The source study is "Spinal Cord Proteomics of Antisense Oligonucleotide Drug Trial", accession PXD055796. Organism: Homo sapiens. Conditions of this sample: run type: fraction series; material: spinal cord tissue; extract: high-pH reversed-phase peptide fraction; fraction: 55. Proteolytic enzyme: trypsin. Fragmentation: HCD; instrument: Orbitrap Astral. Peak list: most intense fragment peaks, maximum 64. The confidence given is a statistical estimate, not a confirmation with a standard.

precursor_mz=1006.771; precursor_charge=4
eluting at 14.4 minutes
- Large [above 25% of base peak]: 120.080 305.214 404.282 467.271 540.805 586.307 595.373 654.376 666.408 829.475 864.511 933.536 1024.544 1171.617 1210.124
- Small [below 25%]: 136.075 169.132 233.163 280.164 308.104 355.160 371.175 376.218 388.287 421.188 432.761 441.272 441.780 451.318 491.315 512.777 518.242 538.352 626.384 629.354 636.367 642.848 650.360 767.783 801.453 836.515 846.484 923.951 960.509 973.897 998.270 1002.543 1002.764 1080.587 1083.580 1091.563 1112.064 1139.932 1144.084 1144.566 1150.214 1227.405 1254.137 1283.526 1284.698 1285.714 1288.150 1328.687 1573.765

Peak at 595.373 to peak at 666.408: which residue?
Gap of 71.035 observed, consistent with residue mass 71.037 for alanine (A).

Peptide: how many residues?
Length: 27 residues.

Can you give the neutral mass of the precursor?
4023.055 Da; that is (m/z − 1.00728) times 4.

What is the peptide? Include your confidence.
(tmtpro)-VSYPLC(cam)FIFSSPVGC(cam)K(tmtpro)PEQQMMYAGSK(tmtpro)
ID confidence: high
Other contenders: none in contention

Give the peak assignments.
451.32 y1, 538.35 y2, 595.37 y3, 666.41 y4, 829.48 y5, 960.51 y6, 1091.56 y7, 1573.77 y11, 1112.06 y14^2, 1210.12 y16^2, 404.28 b1, 491.32 b2, 654.38 b3, 864.51 b5, 1024.54 b6, 1171.62 b7, 1284.70 b8, 1288.15 y18-H2O^2, 636.37 b3-H2O, 626.38 a3, 836.52 a5, 308.10 internal C(cam)F, 355.16 internal PEQ, 371.18 internal PLC(cam), 421.19 internal LC(cam)F, 518.24 internal PLC(cam)F, 650.36 internal GC(cam)K(tmtpro), 846.48 internal PVGC(cam)K(tmtpro), 120.08 immonium F, 136.08 immonium Y, 305.21 cleaved tag

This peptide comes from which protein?
Glia maturation factor beta (GMFB, P60983), residues 82 to 108 (not unique: other genes encoding it, 1).

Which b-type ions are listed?
b1, b2, b3, b5, b6, b7 and b8.

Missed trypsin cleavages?
Zero missed sites.

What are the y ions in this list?
y1, y2, y3, y4, y5, y6, y7, y11, y14 and y16.